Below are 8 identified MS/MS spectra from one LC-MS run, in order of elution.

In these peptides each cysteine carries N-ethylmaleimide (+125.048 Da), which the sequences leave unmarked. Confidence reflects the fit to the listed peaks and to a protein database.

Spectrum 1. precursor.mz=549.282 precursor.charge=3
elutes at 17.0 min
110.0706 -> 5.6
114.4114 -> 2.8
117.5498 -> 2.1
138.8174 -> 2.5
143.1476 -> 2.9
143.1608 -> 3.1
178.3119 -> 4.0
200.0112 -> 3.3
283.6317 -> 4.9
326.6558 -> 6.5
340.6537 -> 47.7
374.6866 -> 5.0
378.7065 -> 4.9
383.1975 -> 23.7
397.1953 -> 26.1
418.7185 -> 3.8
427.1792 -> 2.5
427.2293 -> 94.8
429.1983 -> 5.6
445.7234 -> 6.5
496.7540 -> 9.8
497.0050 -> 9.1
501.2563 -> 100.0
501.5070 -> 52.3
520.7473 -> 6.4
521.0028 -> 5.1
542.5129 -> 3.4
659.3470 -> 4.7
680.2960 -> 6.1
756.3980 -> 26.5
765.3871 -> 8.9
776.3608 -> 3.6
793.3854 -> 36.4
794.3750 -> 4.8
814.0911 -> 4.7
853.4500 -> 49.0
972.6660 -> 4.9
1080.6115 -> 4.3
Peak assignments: 659.3470 (y6); 756.3980 (y7); 378.7065 (y7++); 853.4500 (y8); 427.2293 (y8++); 429.1983 (b4); 283.6317 (b5++); 680.2960 (b6); 340.6537 (b6++); 793.3854 (b7); 397.1953 (b7++); 445.7234 (b8++); 418.7185 (y8-NH3++); 776.3608 (b7-NH3); 765.3871 (a7); 110.0706 (immonium H)
Matches:
1) HGPHHNIPPSNVPSR, 90%
PTMs: none
Theoretical neutral mass: 1644.8233 Da
Bonds covered: 6 of 14
Observed mass: 1644.824 Da

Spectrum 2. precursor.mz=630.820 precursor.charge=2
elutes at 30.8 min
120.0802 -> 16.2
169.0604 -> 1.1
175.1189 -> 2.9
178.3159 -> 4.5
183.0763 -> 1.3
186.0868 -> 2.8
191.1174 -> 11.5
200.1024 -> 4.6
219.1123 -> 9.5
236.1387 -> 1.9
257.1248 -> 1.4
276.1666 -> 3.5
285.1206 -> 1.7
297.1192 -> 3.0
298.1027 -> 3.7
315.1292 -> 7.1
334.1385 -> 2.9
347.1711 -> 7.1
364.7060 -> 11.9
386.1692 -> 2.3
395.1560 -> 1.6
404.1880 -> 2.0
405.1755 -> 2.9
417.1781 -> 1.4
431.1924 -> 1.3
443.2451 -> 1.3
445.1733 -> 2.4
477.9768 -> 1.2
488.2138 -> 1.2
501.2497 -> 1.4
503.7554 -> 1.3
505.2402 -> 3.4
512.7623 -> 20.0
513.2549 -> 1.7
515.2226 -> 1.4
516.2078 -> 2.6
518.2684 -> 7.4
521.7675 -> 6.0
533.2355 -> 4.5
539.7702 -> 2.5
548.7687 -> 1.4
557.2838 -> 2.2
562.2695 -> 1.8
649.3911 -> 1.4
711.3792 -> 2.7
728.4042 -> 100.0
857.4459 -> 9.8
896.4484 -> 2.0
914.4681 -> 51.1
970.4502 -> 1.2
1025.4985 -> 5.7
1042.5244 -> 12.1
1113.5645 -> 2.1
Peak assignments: 175.1189 (y1); 276.1666 (y2); 518.2684 (y4); 728.4042 (y6); 364.7060 (y6++); 857.4459 (y7); 914.4681 (y8); 1042.5244 (y9); 521.7675 (y9++); 1113.5645 (y10); 557.2838 (y10++); 219.1123 (b2); 347.1711 (b3); 404.1880 (b4); 533.2355 (b5); 711.3792 (y6-NH3); 1025.4985 (y9-NH3); 512.7623 (y9-H2O++); 513.2549 (y9-NH3++); 548.7687 (y10-NH3++); 515.2226 (b5-H2O); 516.2078 (b5-NH3); 191.1174 (a2); 505.2402 (a5); 186.0868 (internal-QG); 200.1024 (internal-AQ); 257.1248 (internal-AQG); 297.1192 (internal-QGE-H2O); 315.1292 (internal-QGE); 386.1692 (internal-AQGE); 120.0802 (immonium F)
Matches:
1) FAQGEPLNQTR, 99%
PTMs: none
Theoretical neutral mass: 1259.6258 Da
Bonds covered: 8 of 10
Observed mass: 1259.625 Da

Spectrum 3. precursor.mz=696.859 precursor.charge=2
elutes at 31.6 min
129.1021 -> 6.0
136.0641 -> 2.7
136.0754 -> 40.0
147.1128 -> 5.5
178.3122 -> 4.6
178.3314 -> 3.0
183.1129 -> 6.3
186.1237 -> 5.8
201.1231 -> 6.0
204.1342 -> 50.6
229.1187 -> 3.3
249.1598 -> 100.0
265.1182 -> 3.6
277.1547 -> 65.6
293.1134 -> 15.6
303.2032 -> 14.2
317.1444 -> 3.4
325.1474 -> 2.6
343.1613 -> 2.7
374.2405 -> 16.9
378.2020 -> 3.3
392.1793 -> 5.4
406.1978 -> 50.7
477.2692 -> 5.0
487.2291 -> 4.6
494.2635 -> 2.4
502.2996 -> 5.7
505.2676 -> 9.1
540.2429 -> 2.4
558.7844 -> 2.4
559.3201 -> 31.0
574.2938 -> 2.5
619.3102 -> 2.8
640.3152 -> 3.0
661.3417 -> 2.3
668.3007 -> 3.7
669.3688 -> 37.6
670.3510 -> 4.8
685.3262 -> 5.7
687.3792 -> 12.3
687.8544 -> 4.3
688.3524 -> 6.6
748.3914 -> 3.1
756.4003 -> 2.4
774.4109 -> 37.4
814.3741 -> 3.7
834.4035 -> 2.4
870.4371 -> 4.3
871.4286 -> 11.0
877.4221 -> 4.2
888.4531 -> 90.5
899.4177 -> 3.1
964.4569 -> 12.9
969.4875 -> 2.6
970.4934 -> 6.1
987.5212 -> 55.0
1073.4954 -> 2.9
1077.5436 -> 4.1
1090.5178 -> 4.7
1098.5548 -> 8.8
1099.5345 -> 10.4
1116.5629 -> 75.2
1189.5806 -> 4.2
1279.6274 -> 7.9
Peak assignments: 147.1128 (y1); 204.1342 (y2); 303.2032 (y3); 374.2405 (y4); 502.2996 (y5); 559.3201 (y6); 687.3792 (y7); 774.4109 (y8); 888.4531 (y9); 987.5212 (y10); 494.2635 (y10++); 1116.5629 (y11); 558.7844 (y11++); 1279.6274 (y12); 640.3152 (y12++); 277.1547 (b2); 406.1978 (b3); 505.2676 (b4); 619.3102 (b5); 834.4035 (b7); 1090.5178 (b10); 1189.5806 (b11); 129.1021 (y1-H2O); 186.1237 (y2-H2O); 670.3510 (y7-NH3); 756.4003 (y8-H2O); 870.4371 (y9-H2O); 871.4286 (y9-NH3); 970.4934 (y10-NH3); 1098.5548 (y11-H2O); 1099.5345 (y11-NH3); 1073.4954 (b10-NH3); 249.1598 (a2); 378.2020 (a3); 477.2692 (a4); 687.8544 (precursor-H2O++); 688.3524 (precursor-NH3++); 201.1231 (internal-EV-CO); 229.1187 (internal-EV); 265.1182 (internal-YE-CO); 293.1134 (internal-YE); 343.1613 (internal-EVN); 392.1793 (internal-YEV); 136.0754 (immonium Y)
Matches:
1) LYEVNSQGQAVGK, 99%
PTMs: none
Theoretical neutral mass: 1391.7045 Da
Bonds covered: 12 of 12
Observed mass: 1391.703 Da
Probably mixed in: STGALSESDGQLTK/2 at m/z 697.34, with 317.1444 (b4); 877.4221 (y8); 964.4569 (y9); 1077.5436 (y10)

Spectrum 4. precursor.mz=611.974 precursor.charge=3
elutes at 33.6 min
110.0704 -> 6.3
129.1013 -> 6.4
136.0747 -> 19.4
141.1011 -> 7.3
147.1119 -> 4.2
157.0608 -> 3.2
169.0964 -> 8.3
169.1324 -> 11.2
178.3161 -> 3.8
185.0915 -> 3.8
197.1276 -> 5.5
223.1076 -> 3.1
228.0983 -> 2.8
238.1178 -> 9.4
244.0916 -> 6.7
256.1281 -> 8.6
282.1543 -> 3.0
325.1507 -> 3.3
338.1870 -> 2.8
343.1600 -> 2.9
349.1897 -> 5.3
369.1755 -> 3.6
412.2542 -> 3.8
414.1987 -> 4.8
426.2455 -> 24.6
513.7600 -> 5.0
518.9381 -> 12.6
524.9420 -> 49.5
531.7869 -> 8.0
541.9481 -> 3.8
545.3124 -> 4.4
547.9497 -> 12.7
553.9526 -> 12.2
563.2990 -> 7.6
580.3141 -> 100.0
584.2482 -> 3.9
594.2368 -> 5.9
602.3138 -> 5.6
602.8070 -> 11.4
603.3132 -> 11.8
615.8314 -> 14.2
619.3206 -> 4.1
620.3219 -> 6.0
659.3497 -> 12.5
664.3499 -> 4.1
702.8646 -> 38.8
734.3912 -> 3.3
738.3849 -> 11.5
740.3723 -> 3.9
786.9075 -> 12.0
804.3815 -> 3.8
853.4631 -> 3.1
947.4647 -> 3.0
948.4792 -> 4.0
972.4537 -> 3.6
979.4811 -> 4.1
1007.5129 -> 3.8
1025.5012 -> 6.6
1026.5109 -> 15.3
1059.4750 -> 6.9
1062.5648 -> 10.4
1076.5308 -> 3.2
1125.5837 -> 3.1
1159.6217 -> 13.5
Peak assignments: 426.2455 (y4); 563.2990 (y5); 282.1543 (y5++); 664.3499 (y6); 1062.5648 (y10); 531.7869 (y10++); 1159.6217 (y11); 580.3141 (y11++); 615.8314 (y12++); 659.3497 (y13++); 702.8646 (y14++); 738.3849 (y15++); 786.9075 (y16++); 524.9420 (y16+++); 553.9526 (y17+++); 948.4792 (y9-NH3); 157.0608 (b2-H2O); 244.0916 (b3-H2O); 141.1011 (internal-PA-CO); 169.0964 (internal-PA); 185.0915 (internal-SP); 238.1178 (internal-SPA-H2O); 256.1281 (internal-SPA); 343.1600 (internal-SSPA); 414.1987 (internal-PASSA); 110.0704 (immonium H)
Matches:
1) SSSPASSAPPSTLTHPPGR, 99%
PTMs: none
Theoretical neutral mass: 1832.9017 Da
Bonds covered: 11 of 18
Observed mass: 1832.900 Da

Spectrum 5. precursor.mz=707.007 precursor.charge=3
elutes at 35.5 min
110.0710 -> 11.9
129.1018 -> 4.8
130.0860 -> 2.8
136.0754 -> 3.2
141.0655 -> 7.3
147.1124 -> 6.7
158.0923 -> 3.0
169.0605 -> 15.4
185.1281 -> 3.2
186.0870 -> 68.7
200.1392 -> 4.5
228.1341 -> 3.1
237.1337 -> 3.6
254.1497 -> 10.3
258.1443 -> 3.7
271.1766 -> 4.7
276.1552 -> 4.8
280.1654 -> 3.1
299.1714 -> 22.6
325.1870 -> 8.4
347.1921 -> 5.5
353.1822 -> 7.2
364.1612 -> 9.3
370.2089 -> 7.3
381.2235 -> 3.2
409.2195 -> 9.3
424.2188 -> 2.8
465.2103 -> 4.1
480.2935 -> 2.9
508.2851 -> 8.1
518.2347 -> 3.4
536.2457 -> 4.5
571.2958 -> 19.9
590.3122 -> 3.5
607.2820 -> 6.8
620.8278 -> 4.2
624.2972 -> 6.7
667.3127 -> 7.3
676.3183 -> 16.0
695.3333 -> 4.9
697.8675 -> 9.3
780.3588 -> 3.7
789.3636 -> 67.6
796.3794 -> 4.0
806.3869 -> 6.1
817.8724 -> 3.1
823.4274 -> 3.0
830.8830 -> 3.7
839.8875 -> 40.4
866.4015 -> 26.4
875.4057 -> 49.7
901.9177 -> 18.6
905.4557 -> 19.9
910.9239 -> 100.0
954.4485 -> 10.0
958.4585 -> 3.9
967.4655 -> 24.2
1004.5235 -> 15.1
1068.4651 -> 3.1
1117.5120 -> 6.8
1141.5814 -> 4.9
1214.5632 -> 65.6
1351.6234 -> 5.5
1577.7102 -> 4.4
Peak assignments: 147.1124 (y1); 276.1552 (y2); 347.1921 (y3); 624.2972 (y6); 695.3333 (y7); 796.3794 (y8); 954.4485 (y10); 1117.5120 (y11); 1214.5632 (y12); 1351.6234 (y13); 676.3183 (y13++); 1577.7102 (y15); 789.3636 (y15++); 839.8875 (y16++); 875.4057 (y17++); 910.9239 (y18++); 967.4655 (y19++); 186.0870 (b2); 299.1714 (b3); 370.2089 (b4); 129.1018 (y1-H2O); 130.0860 (y1-NH3); 258.1443 (y2-H2O); 667.3127 (y13-H2O++); 780.3588 (y15-H2O++); 830.8830 (y16-H2O++); 866.4015 (y17-H2O++); 901.9177 (y18-H2O++); 958.4585 (y19-H2O++); 169.0605 (b2-NH3); 353.1822 (b4-NH3); 424.2188 (b5-NH3); 158.0923 (a2); 271.1766 (a3); 185.1281 (internal-IA); 200.1392 (internal-NI-CO); 228.1341 (internal-NI); 364.1612 (internal-PEH); 465.2103 (internal-TPEH); 110.0710 (immonium H); 136.0754 (immonium Y)
Matches:
1) ANIAATPEHPYGTTAGGYAEK, 99%
PTMs: none
Theoretical neutral mass: 2118.0018 Da
Bonds covered: 15 of 20
Observed mass: 2117.999 Da

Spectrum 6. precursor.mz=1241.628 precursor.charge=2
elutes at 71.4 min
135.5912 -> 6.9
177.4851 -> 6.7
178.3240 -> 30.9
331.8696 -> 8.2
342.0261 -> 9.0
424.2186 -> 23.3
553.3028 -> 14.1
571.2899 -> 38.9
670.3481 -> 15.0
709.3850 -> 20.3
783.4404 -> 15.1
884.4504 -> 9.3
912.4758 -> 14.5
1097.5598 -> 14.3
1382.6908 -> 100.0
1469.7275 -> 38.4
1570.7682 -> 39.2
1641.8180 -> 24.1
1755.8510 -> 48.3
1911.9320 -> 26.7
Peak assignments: 424.2186 (y4); 571.2899 (y5); 670.3481 (y6); 783.4404 (y7); 1097.5598 (y10); 1382.6908 (y13); 1469.7275 (y14); 1641.8180 (y16); 1755.8510 (y17); 912.4758 (b10); 1570.7682 (b17); 553.3028 (b6-H2O); 709.3850 (b8-H2O)
Matches:
1) LEAGTVGVNATSPSTANELVFGGYK, 90%
PTMs: none
Theoretical neutral mass: 2481.2387 Da
Bonds covered: 11 of 24
Observed mass: 2481.241 Da

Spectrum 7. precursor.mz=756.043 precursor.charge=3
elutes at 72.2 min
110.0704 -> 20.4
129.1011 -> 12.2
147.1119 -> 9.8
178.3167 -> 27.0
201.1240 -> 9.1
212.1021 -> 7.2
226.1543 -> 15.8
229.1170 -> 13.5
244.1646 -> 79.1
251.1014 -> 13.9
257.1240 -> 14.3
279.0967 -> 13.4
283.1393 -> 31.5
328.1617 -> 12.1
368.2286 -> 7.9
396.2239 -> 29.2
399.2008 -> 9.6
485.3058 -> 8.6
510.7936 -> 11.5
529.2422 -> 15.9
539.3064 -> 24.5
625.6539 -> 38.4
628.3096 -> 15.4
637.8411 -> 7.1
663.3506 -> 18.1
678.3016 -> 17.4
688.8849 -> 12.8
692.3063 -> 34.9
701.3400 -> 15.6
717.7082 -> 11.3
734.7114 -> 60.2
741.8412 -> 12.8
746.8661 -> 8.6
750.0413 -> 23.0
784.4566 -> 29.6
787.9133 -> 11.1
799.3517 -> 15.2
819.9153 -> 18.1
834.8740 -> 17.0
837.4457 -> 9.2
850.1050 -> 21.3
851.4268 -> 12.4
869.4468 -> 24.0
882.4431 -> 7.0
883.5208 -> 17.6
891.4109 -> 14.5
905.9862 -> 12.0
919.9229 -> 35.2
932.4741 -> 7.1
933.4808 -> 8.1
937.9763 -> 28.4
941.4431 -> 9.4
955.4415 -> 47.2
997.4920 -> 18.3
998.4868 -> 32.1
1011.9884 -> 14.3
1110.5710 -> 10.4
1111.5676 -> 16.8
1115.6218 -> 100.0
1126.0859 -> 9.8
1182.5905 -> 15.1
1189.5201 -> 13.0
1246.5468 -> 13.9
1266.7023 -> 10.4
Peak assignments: 147.1119 (y1); 244.1646 (y2); 485.3058 (y5); 784.4566 (y8); 883.5208 (y9); 510.7936 (y10++); 539.3064 (y11++); 688.8849 (y14++); 819.9153 (y16++); 869.4468 (y17++); 937.9763 (y18++); 625.6539 (y18+++); 663.3506 (y19+++); 279.0967 (b2); 529.2422 (b4); 628.3096 (b5); 1189.5201 (b10); 1246.5468 (b11); 692.3063 (b12++); 741.8412 (b13++); 799.3517 (b14++); 834.8740 (b15++); 891.4109 (b16++); 919.9229 (b17++); 955.4415 (b18++); 1011.9884 (b19++); 129.1011 (y1-H2O); 226.1543 (y2-H2O); 787.9133 (y16-CH4SO++); 837.4457 (y17-CH4SO++); 251.1014 (a2); 734.7114 (precursor-CH4SO+++); 750.0413 (precursor-H2O+++); 201.1240 (internal-DL-CO); 229.1170 (internal-DL); 110.0704 (immonium H)
Matches:
1) DYIHVM(ox)DLADGHVDALGALPK, 99%
PTMs: oxidation on M6
Theoretical neutral mass: 2265.1100 Da
Bonds covered: 16 of 20
Observed mass: 2265.107 Da

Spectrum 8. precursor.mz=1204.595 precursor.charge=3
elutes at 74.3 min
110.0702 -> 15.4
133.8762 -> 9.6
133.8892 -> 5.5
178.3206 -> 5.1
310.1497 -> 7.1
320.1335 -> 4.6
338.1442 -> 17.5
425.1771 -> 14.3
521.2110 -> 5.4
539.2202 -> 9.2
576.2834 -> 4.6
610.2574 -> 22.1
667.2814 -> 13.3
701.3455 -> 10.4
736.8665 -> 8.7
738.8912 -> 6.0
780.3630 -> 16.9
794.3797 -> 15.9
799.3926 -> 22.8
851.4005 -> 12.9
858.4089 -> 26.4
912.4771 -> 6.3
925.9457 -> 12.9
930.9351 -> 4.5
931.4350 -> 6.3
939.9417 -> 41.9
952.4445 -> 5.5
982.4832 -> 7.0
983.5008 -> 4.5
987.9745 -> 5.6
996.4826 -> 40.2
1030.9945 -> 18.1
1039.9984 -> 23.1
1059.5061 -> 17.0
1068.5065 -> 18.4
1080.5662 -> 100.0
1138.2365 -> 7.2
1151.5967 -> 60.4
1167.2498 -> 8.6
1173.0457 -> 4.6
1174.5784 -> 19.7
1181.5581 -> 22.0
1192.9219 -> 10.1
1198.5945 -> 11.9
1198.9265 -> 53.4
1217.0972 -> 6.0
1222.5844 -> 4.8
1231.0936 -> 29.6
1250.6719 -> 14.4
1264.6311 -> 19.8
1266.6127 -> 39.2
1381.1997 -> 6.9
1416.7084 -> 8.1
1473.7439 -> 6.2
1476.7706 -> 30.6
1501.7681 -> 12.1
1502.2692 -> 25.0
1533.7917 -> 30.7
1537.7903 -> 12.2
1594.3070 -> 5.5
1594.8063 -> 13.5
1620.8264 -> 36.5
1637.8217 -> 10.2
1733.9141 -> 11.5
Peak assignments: 799.3926 (y7); 912.4771 (y8); 1080.5662 (y10); 1151.5967 (y11); 1250.6719 (y12); 1476.7706 (y14); 738.8912 (y14++); 1533.7917 (y15); 1620.8264 (y16); 1733.9141 (y17); 1174.5784 (y22++); 1381.1997 (y26++); 1416.7084 (y27++); 1501.7681 (y29++); 1594.3070 (y31++); 1637.8217 (y32++); 338.1442 (b3); 425.1771 (b4); 539.2202 (b5); 610.2574 (b6); 667.2814 (b7); 780.3630 (b8); 851.4005 (b9); 952.4445 (b10); 576.2834 (b12++); 1264.6311 (b13); 701.3455 (b14++); 736.8665 (b15++); 794.3797 (b16++); 858.4089 (b17++); 939.9417 (b18++); 996.4826 (b19++); 1039.9984 (b20++); 1068.5065 (b21++); 1181.5581 (b23++); 1231.0936 (b24++); 1266.6127 (b25++); 320.1335 (b3-H2O); 521.2110 (b5-H2O); 930.9351 (b18-H2O++); 931.4350 (b18-NH3++); 987.9745 (b19-NH3++); 1030.9945 (b20-H2O++); 1059.5061 (b21-H2O++); 1173.0457 (b23-NH3++); 1222.5844 (b24-NH3++); 310.1497 (a3); 1198.5945 (precursor-H2O+++); 1198.9265 (precursor-NH3+++); 110.0702 (immonium H); 1502.2692 (y29++ iso1); 1594.8063 (y31++ iso1)
Matches:
1) (ac)-ASHSNAGLATQAIHADQYLSGPEVAPAISTSTTFR, 99%
PTMs: acetylation on the N-terminus
Theoretical neutral mass: 3610.7652 Da
Bonds covered: 23 of 34
Observed mass: 3610.763 Da

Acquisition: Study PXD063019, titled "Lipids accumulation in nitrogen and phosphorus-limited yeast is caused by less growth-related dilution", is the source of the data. Organisms in this study: Yarrowia lipolytica and Rhodotorula toruloides. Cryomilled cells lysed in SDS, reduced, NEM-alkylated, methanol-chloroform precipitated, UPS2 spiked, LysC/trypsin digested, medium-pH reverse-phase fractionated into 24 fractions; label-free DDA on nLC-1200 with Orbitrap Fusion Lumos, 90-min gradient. The digestion used trypsin. Tandem mass spectra were obtained by HCD.